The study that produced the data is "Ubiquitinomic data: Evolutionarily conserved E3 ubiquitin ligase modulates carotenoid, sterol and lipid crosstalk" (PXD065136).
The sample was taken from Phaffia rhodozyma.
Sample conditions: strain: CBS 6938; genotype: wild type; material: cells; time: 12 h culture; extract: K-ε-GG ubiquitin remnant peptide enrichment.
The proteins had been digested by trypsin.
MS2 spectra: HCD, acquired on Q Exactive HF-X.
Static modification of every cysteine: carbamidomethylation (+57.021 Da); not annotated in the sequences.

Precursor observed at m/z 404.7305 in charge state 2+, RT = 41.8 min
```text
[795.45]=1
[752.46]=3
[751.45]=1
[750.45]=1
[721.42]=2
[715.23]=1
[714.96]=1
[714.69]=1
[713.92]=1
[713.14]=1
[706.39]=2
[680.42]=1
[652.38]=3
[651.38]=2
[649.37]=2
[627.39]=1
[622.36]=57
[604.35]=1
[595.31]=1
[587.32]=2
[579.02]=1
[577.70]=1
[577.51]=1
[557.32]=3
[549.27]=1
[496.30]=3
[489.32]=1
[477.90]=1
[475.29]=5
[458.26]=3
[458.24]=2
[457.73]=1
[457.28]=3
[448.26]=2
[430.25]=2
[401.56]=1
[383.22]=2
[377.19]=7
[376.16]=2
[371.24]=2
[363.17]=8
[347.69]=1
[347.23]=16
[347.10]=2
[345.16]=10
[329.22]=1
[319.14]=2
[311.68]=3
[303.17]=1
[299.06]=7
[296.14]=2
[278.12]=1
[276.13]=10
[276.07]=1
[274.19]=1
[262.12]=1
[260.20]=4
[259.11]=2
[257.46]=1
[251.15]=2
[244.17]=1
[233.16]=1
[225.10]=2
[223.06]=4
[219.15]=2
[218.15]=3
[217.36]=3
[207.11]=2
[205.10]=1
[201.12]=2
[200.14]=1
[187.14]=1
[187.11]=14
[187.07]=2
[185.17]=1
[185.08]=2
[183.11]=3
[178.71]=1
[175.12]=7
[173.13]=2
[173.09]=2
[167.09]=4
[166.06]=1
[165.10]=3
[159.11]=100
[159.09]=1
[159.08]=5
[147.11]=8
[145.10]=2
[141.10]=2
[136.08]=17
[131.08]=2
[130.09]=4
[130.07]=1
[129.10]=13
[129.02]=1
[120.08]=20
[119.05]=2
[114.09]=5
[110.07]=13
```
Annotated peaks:
| m/z | ion |
|---|---|
| 120.08 | immonium F |
| 129.10 | y(1)-H2O |
| 130.09 | y(1)-NH3 |
| 147.11 | y(1) |
| 159.11 | a(2) |
| 173.13 | internal SI-CO |
| 183.11 | internal SI-H2O |
| 187.11 | b(2) |
| 201.12 | internal SI |
| 260.20 | y(2) |
| 276.13 | internal FQ |
| 303.17 | y(5)-NH3(2+) |
| 311.68 | y(5)(2+) |
| 329.22 | y(3)-H2O |
| 345.16 | internal FQS-H2O |
| 347.23 | y(3) |
| 363.17 | internal FQS |
| 457.28 | y(4)-H2O |
| 458.26 | y(4)-NH3 |
| 475.29 | y(4) |
| 549.27 | b(5) |
| 604.35 | y(5)-H2O |
| 622.36 | y(5) |
| 721.42 | y(6) |
Interpretation: SVFQSIK (confidence 99%)
Calculated mass: 807.4491 Da; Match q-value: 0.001; Protein match: Drebrins and related actin binding proteins (A0A0F7SLZ2); Organism: Phaffia rhodozyma; Precursor neutral mass: 807.446 Da; Stretches of unproven order: none